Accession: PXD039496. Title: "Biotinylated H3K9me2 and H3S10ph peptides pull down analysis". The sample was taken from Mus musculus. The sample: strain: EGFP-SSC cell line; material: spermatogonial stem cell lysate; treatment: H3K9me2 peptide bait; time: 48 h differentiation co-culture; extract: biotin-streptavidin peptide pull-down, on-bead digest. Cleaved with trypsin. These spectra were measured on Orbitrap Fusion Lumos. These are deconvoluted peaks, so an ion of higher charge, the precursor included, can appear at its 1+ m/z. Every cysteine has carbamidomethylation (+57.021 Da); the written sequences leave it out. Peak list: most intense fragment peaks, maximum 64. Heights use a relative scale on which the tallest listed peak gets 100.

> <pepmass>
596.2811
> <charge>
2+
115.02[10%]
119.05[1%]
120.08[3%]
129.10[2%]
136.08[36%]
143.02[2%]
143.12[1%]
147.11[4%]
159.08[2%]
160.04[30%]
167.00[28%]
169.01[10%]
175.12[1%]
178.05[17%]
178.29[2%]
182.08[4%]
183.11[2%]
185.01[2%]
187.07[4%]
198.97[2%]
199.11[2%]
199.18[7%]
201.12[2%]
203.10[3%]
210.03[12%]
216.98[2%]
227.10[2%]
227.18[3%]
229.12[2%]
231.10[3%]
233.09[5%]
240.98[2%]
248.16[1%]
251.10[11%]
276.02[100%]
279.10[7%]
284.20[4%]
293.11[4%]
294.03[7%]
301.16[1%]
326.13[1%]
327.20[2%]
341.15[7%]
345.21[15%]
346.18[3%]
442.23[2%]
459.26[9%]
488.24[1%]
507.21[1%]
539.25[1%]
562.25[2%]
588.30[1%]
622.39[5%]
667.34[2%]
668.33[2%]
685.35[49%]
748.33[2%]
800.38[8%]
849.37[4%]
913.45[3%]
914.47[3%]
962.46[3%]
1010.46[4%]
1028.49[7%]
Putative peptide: YS[Formyl]LDPENPTK
Assignment confidence: 0.80
Other candidates: nothing close
Precursor neutral mass: 1190.548 Da
Labelled peaks:
y1-H2O: 129.10
imm. Y: 136.08
y1: 147.11
y2: 248.16
a2: 251.10
b2: 279.10
y3-H2O: 327.20
PEN internal: 341.15
y3: 345.21
y4-NH3: 442.23
y4: 459.26
b4: 507.21
PENPT internal: 539.25
y5: 588.30
y6-H2O: 667.34
y6-NH3: 668.33
y6: 685.35
y7: 800.38
y8: 913.45
y9-H2O: 1010.46
y9: 1028.49